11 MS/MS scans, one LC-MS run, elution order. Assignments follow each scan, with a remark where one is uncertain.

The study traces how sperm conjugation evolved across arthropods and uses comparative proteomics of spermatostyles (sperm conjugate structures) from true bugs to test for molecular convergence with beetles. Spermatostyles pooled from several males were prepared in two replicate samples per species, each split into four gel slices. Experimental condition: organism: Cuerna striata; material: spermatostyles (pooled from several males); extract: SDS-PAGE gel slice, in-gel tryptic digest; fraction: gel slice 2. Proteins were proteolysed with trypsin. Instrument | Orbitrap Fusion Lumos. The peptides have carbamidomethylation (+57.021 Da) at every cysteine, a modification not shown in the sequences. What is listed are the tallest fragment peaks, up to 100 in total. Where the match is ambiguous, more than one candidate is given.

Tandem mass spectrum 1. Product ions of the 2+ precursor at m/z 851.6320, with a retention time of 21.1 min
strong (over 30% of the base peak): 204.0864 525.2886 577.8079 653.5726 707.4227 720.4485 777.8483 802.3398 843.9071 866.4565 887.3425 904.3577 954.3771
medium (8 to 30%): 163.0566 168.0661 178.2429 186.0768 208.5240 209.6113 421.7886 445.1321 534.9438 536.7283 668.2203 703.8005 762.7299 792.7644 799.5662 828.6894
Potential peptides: unknown

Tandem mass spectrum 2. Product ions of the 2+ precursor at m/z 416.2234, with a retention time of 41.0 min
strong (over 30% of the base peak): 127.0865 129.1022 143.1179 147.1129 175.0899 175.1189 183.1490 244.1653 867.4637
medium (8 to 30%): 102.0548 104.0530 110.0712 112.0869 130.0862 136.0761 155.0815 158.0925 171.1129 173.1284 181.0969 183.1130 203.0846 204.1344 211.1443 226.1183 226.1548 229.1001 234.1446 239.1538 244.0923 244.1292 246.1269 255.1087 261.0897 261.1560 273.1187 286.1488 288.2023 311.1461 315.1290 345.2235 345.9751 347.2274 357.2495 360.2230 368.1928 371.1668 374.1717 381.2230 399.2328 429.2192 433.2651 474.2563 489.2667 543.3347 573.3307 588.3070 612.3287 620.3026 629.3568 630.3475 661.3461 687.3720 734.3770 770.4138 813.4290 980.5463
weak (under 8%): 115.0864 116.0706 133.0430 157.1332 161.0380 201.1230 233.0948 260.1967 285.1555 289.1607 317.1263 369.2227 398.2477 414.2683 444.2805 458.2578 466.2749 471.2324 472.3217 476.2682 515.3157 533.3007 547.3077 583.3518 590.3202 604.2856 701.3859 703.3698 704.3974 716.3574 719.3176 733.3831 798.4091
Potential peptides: {"AMNASLPK": "very likely"}
Calculated mass: 830.4320 Da
Intensity explained: 24%
Peak identities:
  244.1653 y2
  129.1022 y1-H2O
  175.0899 a2
  147.1129 y1
  629.3568 y6
  130.0862 y1-NH3
  104.0530 immonium M
  226.1548 y2-H2O
  612.3287 y6-NH3
  203.0846 b2
  357.2495 y3
  515.3157 y5
  444.2805 y4
  317.1263 b3
Probably mixed in: GLNEAISK (2+), giving b2 171.1129, y2 234.1446, b3 285.1555, y3 347.2274, y5 547.3077, y6 661.3461

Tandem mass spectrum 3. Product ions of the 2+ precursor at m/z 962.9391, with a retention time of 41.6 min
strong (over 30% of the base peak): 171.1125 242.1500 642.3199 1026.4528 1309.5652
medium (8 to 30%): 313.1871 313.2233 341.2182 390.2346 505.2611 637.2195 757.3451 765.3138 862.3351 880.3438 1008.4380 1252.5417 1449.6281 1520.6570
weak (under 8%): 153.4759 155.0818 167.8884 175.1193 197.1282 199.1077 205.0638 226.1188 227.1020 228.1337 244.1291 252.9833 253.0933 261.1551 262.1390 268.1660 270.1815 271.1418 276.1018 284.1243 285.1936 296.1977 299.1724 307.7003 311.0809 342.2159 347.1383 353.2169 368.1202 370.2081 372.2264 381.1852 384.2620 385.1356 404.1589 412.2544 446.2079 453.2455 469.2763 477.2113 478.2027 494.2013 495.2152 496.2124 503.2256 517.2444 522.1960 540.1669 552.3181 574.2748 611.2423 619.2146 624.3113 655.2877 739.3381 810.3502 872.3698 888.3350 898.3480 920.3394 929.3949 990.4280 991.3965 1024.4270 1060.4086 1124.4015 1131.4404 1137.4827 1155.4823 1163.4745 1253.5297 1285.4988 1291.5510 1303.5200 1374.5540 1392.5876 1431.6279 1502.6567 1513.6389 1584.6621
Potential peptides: no peptide assigned

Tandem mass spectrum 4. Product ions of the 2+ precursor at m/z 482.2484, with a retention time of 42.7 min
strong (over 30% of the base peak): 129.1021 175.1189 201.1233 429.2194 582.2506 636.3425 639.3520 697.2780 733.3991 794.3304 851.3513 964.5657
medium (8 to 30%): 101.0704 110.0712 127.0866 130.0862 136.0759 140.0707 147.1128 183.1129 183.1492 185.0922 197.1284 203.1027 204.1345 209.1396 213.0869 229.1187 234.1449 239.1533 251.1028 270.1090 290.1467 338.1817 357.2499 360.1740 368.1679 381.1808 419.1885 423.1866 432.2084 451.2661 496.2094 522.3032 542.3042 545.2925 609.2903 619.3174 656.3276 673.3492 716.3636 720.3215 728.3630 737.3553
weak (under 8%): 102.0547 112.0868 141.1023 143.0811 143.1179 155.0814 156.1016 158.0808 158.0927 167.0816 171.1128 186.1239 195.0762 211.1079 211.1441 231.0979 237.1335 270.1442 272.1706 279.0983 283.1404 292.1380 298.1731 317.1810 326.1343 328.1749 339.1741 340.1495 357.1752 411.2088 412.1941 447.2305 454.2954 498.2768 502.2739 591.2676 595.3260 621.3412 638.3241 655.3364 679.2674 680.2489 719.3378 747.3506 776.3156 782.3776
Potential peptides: {"ETPNALYR": "very likely"}
Calculated mass: 962.4821 Da
Intensity explained: 19%
Peak identities:
  733.3991 y6
  636.3425 y5
  175.1189 y1
  213.0869 b2-H2O
  522.3032 y4
  609.2903 b6-NH3
  619.3174 y5-NH3
  338.1817 y2
  451.2661 y3
  136.0759 immonium Y
  203.1027 a2
  283.1404 PNA internal
  231.0979 b2
  158.0927 y1-NH3
  102.0547 a1
  112.0868 immonium R-NH3
Probably mixed in: LGPDYEDR (2+), giving b2 171.1128, y2 290.1467, y3 419.1885, y4 582.2506, y5 697.2780, y6 794.3304, y7 851.3513

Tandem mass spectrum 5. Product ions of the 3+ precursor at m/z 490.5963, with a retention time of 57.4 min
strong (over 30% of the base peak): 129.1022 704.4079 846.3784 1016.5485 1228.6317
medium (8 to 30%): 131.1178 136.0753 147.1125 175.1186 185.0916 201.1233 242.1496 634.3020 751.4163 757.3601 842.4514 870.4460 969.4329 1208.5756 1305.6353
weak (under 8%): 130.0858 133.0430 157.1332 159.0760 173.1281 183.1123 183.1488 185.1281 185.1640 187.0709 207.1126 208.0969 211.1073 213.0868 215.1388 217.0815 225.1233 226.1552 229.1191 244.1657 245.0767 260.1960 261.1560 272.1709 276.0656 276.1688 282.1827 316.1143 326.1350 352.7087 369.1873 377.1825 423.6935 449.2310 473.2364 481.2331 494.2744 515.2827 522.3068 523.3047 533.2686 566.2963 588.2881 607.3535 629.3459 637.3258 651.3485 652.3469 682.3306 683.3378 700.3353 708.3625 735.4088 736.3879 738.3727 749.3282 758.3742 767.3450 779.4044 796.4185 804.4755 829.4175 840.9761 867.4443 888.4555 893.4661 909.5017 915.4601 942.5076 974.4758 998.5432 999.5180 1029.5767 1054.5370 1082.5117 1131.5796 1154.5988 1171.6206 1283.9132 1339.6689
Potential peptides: {"LQPDPDRFPSGIK": "very likely"}
Calculated mass: 1468.7674 Da
Intensity explained: 35%
Peak identities:
  1016.5485 y9
  1228.6317 y11
  129.1022 y1-H2O
  147.1125 y1
  242.1496 b2
  225.1233 b2-NH3
  130.0858 y1-NH3
  998.5432 y9-H2O
  804.4755 y7
  1339.6689 y12-NH3
  1131.5796 y10
  533.2686 b5-H2O
  260.1960 y2
  999.5180 y9-NH3
  566.2963 y10^2
  369.1873 PDR internal

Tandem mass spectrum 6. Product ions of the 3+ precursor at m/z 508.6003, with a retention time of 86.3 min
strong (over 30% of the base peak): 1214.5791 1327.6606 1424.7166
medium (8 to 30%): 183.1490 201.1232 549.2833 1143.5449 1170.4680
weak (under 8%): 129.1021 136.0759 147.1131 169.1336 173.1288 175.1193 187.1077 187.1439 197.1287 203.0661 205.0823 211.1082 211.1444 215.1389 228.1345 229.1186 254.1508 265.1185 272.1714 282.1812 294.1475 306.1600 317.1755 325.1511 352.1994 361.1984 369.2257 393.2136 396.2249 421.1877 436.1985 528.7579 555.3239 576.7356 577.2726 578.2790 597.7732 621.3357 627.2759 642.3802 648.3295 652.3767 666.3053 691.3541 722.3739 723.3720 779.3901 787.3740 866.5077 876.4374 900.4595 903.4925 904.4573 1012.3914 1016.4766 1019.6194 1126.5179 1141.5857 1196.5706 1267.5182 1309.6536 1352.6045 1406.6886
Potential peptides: no reliable match

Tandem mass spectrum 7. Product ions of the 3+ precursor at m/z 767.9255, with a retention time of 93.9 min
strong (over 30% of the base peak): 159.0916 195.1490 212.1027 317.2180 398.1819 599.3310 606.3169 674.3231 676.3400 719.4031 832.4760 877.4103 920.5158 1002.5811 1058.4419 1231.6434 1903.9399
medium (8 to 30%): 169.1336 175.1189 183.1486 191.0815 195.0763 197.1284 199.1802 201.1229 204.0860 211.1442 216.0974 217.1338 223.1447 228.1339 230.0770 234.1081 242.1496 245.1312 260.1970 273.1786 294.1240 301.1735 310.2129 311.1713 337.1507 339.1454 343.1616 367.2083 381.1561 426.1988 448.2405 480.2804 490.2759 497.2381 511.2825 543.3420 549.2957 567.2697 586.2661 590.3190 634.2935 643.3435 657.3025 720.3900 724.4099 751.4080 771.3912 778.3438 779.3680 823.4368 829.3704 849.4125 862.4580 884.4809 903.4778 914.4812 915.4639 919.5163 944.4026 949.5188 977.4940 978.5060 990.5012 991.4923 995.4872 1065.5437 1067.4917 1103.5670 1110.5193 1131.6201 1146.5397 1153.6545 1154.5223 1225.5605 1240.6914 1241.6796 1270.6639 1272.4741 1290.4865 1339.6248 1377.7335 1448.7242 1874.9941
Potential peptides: not identified

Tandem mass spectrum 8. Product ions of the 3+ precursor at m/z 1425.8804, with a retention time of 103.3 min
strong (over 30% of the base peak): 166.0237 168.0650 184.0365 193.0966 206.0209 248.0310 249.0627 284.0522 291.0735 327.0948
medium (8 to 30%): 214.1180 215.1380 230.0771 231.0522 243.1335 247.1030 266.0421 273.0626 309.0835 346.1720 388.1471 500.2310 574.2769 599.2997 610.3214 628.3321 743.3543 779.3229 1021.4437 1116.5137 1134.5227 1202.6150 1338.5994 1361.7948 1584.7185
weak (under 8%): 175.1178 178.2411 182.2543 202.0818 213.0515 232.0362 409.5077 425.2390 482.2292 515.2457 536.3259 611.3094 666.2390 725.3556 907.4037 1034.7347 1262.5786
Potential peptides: unassigned

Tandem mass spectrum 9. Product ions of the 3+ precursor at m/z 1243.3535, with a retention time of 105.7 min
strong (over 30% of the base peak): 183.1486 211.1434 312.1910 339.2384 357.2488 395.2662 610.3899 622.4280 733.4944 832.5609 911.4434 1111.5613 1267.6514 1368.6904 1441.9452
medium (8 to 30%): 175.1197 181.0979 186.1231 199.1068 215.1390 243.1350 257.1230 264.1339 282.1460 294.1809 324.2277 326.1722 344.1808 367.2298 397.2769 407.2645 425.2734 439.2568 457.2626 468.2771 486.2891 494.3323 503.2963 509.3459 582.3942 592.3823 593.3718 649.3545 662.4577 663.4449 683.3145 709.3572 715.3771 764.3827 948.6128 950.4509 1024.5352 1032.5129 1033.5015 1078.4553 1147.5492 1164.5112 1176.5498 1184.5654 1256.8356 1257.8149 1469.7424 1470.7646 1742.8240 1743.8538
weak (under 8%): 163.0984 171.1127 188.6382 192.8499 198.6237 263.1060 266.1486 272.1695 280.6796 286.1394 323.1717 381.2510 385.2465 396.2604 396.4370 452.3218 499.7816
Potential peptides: no confident match

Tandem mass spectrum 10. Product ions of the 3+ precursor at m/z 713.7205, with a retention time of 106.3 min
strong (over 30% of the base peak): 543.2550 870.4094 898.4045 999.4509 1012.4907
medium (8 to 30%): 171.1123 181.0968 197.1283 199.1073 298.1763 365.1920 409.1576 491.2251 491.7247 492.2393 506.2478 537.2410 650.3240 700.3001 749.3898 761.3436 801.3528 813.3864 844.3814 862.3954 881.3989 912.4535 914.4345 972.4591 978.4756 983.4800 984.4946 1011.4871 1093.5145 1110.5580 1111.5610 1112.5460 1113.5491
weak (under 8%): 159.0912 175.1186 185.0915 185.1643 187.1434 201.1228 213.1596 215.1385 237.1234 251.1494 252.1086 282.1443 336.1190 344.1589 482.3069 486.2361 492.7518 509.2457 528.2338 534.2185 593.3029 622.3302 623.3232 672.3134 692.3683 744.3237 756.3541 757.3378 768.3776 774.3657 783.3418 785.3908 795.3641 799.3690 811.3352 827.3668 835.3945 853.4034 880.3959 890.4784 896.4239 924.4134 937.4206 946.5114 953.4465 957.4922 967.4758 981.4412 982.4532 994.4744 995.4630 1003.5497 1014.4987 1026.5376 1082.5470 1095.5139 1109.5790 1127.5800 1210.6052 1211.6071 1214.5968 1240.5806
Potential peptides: not identified

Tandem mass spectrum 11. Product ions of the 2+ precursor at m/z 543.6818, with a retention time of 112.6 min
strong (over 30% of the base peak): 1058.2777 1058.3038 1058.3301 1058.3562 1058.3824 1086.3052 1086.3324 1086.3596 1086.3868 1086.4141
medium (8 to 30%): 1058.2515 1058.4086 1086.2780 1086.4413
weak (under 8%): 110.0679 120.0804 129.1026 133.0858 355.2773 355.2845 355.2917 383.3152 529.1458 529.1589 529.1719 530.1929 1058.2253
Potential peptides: no confident match